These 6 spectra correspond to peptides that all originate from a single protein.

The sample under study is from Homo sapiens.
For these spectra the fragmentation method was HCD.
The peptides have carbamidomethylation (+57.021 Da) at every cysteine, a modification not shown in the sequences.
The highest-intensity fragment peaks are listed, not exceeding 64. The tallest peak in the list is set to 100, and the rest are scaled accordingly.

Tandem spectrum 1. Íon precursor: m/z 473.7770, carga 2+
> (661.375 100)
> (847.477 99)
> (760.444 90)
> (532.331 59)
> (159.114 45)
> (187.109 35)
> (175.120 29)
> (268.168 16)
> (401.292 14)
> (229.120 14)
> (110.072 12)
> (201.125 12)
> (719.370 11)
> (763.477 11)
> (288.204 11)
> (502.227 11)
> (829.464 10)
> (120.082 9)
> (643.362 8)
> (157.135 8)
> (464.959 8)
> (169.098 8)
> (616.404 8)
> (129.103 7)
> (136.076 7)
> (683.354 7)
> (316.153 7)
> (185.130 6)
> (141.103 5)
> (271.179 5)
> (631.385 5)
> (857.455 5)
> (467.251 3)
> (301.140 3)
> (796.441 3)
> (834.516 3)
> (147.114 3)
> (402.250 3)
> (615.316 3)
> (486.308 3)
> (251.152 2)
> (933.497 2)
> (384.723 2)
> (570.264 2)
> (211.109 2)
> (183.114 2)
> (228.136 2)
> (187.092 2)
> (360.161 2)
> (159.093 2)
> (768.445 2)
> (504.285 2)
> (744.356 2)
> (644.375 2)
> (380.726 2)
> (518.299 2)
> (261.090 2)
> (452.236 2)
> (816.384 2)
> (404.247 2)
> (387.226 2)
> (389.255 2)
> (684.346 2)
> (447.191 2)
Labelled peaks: [(175.120, "y1"), (288.204, "y2"), (401.292, "y3"), (532.331, "y4"), (661.375, "y5"), (760.444, "y6"), (380.726, "y6++"), (847.477, "y7"), (187.109, "b2"), (271.179, "y2-NH3"), (643.362, "y5-H2O"), (829.464, "y7-H2O"), (169.098, "b2-H2O"), (268.168, "b3-H2O"), (159.114, "a2"), (201.125, "int(VE-CO)"), (211.109, "int(VE-H2O)"), (229.120, "int(VE)"), (261.090, "int(EM)"), (316.153, "int(SVE)"), (360.161, "int(VEM)"), (447.191, "int(SVEM)")]
First choice: VSVEMLLR
Estimated confidence: very high, 99%

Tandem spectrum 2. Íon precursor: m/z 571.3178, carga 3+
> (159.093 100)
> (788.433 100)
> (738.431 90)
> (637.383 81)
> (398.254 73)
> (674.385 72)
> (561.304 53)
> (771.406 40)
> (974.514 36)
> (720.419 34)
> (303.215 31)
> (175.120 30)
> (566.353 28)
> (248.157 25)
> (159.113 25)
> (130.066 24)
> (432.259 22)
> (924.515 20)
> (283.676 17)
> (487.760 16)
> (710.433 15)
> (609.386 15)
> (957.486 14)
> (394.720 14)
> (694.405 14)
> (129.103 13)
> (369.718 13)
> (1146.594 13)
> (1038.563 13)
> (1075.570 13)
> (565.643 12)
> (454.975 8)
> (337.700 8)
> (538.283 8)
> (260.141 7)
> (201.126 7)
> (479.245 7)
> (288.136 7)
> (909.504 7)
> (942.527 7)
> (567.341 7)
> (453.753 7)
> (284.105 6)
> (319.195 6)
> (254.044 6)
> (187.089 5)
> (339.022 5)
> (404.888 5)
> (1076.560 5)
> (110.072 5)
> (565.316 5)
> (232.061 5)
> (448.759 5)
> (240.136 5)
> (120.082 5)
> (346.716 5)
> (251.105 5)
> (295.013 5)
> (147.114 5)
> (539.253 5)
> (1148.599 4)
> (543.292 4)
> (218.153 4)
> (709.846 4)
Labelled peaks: [(175.120, "y1"), (303.215, "y2"), (432.259, "y3"), (561.304, "y4"), (674.385, "y5"), (337.700, "y5++"), (788.433, "y6"), (394.720, "y6++"), (974.514, "y7"), (487.760, "y7++"), (1075.570, "y8"), (538.283, "y8++"), (1146.594, "y9"), (398.254, "b3"), (248.157, "b4++"), (283.676, "b5++"), (637.383, "b6"), (319.195, "b6++"), (738.431, "b7"), (369.718, "b7++"), (924.515, "b8"), (1038.563, "b9"), (543.292, "y4-H2O"), (771.406, "y6-NH3"), (957.486, "y7-NH3"), (479.245, "y7-NH3++"), (720.419, "b7-H2O"), (453.753, "b8-H2O++"), (609.386, "a6"), (710.433, "a7"), (565.316, "precursor-H2O+++"), (565.643, "precursor-NH3+++"), (240.136, "int(PAA)"), (260.141, "int(TW-CO)"), (288.136, "int(TW)"), (159.093, "W immonium")]
First choice: RLQPAATWNLEEKR
Estimated confidence: very high, 99%

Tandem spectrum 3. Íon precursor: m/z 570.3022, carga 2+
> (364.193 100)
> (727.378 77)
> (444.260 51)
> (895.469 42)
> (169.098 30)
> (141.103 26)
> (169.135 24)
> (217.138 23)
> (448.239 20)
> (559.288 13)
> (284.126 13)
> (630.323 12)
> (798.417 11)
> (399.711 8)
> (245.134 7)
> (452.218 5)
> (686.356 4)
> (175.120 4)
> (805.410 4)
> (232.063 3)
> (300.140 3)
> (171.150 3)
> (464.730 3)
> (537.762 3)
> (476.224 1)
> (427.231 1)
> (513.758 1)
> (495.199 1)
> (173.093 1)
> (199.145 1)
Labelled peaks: [(175.120, "y1"), (444.260, "y4"), (559.288, "y5"), (630.323, "y6"), (727.378, "y7"), (364.193, "y7++"), (798.417, "y8"), (399.711, "y8++"), (895.469, "y9"), (448.239, "y9++"), (513.758, "y10++"), (245.134, "b2"), (427.231, "y4-NH3"), (217.138, "a2"), (141.103, "int(PA-CO)"), (169.098, "int(PA)"), (173.093, "int(TA)"), (284.126, "int(PAD)"), (300.140, "int(MPA)"), (452.218, "int(PAPAD)")]
First choice: LMPAPADPTAR
Estimated confidence: very high, 99%

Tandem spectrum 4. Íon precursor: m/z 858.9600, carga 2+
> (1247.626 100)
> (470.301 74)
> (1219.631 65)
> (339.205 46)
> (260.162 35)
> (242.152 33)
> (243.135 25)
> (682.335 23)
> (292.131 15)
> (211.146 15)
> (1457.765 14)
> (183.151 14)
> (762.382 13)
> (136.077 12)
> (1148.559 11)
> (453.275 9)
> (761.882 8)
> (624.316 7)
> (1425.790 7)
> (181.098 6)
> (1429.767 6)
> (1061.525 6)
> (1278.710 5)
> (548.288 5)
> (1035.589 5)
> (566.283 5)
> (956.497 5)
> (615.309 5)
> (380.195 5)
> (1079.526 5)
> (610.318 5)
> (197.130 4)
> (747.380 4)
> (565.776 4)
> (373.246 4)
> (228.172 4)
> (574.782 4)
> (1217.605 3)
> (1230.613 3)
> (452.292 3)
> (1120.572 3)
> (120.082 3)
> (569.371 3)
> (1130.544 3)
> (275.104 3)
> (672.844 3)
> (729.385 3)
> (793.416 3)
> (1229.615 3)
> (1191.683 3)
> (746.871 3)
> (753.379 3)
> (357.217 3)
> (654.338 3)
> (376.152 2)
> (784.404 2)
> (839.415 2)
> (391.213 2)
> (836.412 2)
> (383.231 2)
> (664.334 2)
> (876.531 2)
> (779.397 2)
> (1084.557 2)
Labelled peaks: [(260.162, "y2"), (373.246, "y3"), (470.301, "y4"), (569.371, "y5"), (1035.589, "y10"), (1191.683, "y11"), (1425.790, "y13"), (292.131, "b2"), (682.335, "b5"), (779.397, "b6"), (836.412, "b7"), (1061.525, "b9"), (1148.559, "b10"), (574.782, "b10++"), (1247.626, "b11"), (624.316, "b11++"), (672.844, "b12++"), (1457.765, "b13"), (729.385, "b13++"), (793.416, "b14++"), (242.152, "y2-H2O"), (243.135, "y2-NH3"), (452.292, "y4-H2O"), (453.275, "y4-NH3"), (275.104, "b2-NH3"), (1130.544, "b10-H2O"), (565.776, "b10-H2O++"), (1229.615, "b11-H2O"), (615.309, "b11-H2O++"), (664.334, "b12-NH3++"), (784.404, "b14-H2O++"), (654.338, "a5"), (1219.631, "a11"), (1429.767, "a13"), (183.151, "int(PL-CO)"), (197.130, "int(VP)"), (211.146, "int(PL)"), (339.205, "int(PLQ)"), (380.195, "int(PGPQ)"), (391.213, "int(FSR)"), (120.082, "F immonium"), (136.077, "Y immonium"), (566.283, "b10-H2O++ iso1"), (1230.613, "b11-H2O iso1")]
First choice: YQFSRPGPQSVPLQL
Estimated confidence: very high, 99%

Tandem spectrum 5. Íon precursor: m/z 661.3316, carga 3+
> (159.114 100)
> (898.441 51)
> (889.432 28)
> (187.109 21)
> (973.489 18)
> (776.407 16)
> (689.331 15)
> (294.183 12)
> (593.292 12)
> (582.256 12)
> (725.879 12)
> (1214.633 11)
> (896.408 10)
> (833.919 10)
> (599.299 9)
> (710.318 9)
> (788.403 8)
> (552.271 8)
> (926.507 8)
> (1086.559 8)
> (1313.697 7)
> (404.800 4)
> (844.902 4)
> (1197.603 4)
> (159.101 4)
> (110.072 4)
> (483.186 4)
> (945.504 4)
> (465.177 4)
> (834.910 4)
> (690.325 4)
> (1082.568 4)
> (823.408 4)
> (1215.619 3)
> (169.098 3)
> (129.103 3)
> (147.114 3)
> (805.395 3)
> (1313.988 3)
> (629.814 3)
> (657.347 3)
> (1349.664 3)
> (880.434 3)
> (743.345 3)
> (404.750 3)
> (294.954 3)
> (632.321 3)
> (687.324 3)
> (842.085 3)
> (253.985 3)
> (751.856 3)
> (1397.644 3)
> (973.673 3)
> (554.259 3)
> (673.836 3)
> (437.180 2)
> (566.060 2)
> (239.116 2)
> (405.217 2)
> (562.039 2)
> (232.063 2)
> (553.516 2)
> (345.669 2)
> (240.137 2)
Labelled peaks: [(147.114, "y1"), (294.183, "y2"), (552.271, "y4"), (689.331, "y5"), (788.403, "y6"), (973.489, "y8"), (1086.559, "y9"), (1214.633, "y10"), (1313.697, "y11"), (657.347, "y11++"), (725.879, "y12++"), (776.407, "y13++"), (833.919, "y14++"), (898.441, "y15++"), (632.321, "y16+++"), (187.109, "b2"), (896.408, "b8"), (844.902, "b15++"), (129.103, "y1-H2O"), (405.217, "y3-H2O"), (1197.603, "y10-NH3"), (599.299, "y10-NH3++"), (889.432, "y15-H2O++"), (169.098, "b2-H2O"), (159.114, "a2"), (239.116, "int(TH)"), (483.186, "int(EDTH)"), (110.072, "H immonium")]
First choice: SVEDTHVQIGQVHEEFK
Estimated confidence: very high, 99%

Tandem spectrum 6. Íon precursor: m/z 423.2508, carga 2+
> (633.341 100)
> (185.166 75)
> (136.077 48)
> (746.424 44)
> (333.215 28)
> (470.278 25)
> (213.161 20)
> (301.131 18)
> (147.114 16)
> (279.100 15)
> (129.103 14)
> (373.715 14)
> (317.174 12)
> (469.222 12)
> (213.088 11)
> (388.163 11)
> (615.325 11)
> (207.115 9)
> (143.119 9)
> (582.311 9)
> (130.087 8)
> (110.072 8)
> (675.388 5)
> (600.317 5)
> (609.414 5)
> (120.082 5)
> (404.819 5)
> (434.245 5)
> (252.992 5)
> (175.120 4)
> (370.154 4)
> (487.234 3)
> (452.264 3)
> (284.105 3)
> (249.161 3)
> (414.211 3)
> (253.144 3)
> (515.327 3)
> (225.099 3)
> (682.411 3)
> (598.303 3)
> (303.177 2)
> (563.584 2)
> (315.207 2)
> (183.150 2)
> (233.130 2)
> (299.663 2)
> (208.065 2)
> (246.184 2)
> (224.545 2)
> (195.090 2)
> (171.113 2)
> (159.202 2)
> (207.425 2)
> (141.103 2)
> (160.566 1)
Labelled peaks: [(147.114, "y1"), (246.184, "y2"), (333.215, "y3"), (470.278, "y4"), (633.341, "y5"), (317.174, "y5++"), (746.424, "y6"), (373.715, "y6++"), (213.161, "b2"), (600.317, "b5"), (129.103, "y1-H2O"), (130.087, "y1-NH3"), (315.207, "y3-H2O"), (452.264, "y4-H2O"), (615.325, "y5-H2O"), (582.311, "b5-H2O"), (185.166, "a2"), (225.099, "int(HS)"), (301.131, "int(YH)"), (370.154, "int(YHS-H2O)"), (388.163, "int(YHS)"), (487.234, "int(YHSV)"), (110.072, "H immonium"), (136.077, "Y immonium")]
First choice: VLYHSVK
Estimated confidence: very high, 99%

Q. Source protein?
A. F-BAR domain only protein 1 (FCHO1, O14526).

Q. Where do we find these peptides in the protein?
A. VLYHSVK (18-24), SVEDTHVQIGQVHEEFK (221-237), VSVEMLLR (243-250), LMPAPADPTAR (544-554), YQFSRPGPQSVPLQL (741-755), RLQPAATWNLEEKR (802-815).

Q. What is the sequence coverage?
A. 72 of its 889 residues (8%).